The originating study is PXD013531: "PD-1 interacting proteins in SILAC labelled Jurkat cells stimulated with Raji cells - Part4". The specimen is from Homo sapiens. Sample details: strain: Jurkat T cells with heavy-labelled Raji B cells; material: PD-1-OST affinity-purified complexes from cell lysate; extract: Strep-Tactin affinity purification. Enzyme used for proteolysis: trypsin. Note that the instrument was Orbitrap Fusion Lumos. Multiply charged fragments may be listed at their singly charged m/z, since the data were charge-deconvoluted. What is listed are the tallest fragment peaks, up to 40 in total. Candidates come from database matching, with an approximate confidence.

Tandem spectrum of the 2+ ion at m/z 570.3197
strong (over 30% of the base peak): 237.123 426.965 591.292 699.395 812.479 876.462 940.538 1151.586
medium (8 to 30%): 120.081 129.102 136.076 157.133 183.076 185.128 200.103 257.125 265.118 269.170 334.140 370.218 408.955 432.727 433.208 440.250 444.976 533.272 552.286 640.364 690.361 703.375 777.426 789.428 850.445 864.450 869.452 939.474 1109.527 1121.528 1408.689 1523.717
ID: AQGAIAMASIAK(+8.01) (more likely than not, 70%)
Precursor neutral mass: 1138.625 Da
Labelled peaks: b2-NH3 (183.076), b2 (200.103), b3 (257.125), y7 (699.395), y8 (812.479), y10 (940.538)